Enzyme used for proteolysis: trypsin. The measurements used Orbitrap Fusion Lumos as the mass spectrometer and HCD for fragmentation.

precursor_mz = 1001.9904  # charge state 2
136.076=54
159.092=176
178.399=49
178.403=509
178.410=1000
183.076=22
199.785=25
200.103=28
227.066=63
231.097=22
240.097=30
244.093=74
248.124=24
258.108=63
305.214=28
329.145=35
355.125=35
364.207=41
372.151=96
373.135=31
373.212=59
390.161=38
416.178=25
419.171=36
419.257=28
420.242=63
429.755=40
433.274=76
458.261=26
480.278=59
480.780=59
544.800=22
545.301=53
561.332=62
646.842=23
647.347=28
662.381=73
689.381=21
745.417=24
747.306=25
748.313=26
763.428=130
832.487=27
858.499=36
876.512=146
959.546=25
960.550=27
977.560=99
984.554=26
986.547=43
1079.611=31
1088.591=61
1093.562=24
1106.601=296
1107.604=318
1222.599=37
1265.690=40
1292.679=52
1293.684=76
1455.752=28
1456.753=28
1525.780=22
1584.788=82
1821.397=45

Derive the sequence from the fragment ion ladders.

The precursor's neutral mass is 2001.966 Da, given m/z 1001.9904 and charge 2+.

From the N-terminus, the b series, with one proton (1.007) as its origin:
b1 433.274: +432.267 = Q with the terminal +304.21
b2 561.332: +128.058 = Q
b3 662.381: +101.049 = T
b4 763.428: +101.047 = T
b5 876.512: +113.084 = L/I
b6 977.560: +101.048 = T
b7 1106.601: +129.041 = E
b8 1292.679: +186.078 = W
b9 1455.752: +163.073 = Y
Whole peptide (MH+, less water) minus the last b ion: 529.21 = a stretch that the mass alone does not identify

These singly charged ions give only part of the sequence: (tmtpro)-QQTTLTEWY<529.21>. L is written for L/I.

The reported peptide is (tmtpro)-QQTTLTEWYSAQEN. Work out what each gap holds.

- SAQEN: calculated 529.213, observed 529.21
Total: 2001.960 Da calculated, 2001.966 Da from the precursor.

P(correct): 0.99
Matched peaks: 136.076 = Y immonium | 159.092 = W immonium | 244.093 = y2-H2O | 305.214 = intact tag | 329.145 = int. AQE | 372.151 = y3-H2O | 373.135 = y3-NH3 | 390.161 = y3 | 416.178 = int. SAQE | 433.274 = b1 | 561.332 = b2 | 662.381 = b3 | 745.417 = b4-H2O | 763.428 = b4 | 858.499 = b5-H2O | 876.512 = b5 | 959.546 = b6-H2O | 960.550 = b6-H2O iso1 | 977.560 = b6 | 1088.591 = b7-H2O | 1106.601 = b7 | 1107.604 = b7 iso1 | 1292.679 = b8 | 1293.684 = b8 iso1 | 1455.752 = b9 | 1456.753 = b9 iso1